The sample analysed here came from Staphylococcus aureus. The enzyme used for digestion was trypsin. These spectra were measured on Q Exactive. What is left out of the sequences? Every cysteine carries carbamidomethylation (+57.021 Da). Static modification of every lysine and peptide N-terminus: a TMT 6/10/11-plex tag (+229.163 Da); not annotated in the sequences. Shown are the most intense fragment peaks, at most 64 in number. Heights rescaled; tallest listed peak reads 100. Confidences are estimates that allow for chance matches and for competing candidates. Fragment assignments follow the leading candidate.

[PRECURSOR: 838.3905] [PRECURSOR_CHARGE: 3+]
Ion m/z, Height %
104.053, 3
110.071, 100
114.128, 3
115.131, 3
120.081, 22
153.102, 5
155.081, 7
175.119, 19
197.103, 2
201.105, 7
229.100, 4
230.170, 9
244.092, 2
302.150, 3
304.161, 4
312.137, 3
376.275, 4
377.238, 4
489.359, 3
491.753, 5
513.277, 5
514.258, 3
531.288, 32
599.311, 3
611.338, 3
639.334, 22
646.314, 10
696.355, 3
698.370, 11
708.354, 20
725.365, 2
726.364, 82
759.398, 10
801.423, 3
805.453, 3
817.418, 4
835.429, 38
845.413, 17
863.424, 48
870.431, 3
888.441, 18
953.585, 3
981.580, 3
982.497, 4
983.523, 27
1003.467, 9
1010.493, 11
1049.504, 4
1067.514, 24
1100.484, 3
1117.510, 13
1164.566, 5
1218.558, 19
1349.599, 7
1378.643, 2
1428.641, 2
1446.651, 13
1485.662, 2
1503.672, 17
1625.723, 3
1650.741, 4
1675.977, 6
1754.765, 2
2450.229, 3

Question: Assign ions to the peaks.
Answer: 175.119 y1 | 304.161 y2 | 531.288 y4 | 646.314 y5 | 759.398 y6 | 888.441 y7 | 1003.467 y8 | 1117.510 y9 | 1218.558 y10 | 1349.599 y11 | 1446.651 y12 | 1503.672 y13 | 1650.741 y14 | 377.238 b1 | 639.334 b3 | 726.364 b4 | 863.424 b5 | 1010.493 b6 | 1067.514 b7 | 1164.566 b8 | 1625.723 b12 | 1754.765 b13 | 513.277 y4-H2O | 514.258 y4-NH3 | 870.431 y7-H2O | 1100.484 y9-NH3 | 1428.641 y12-H2O | 1485.662 y13-H2O | 708.354 b4-H2O | 845.413 b5-H2O | 1049.504 b7-H2O | 1378.643 b10-H2O | 611.338 a3 | 698.370 a4 | 835.429 a5 | 982.497 a6 | 155.081 int(GP) | 201.105 int(PM-CO) | 229.100 int(PM) | 244.092 int(DQ) | 302.150 int(FGP) | 104.053 immonium M | 110.071 immonium H | 120.081 immonium F | 230.170 whole tag

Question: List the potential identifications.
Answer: FDFSHFGPMTNDEIDQVER
How sure: 99%

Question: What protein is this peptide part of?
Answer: Alanine--tRNA ligase (alaS, P67010), residues 597 to 615.

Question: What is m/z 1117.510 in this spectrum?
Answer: The m/z 1117.510 peak is y9, meaning the last 9 residues (NDEIDQVER), charge 1+.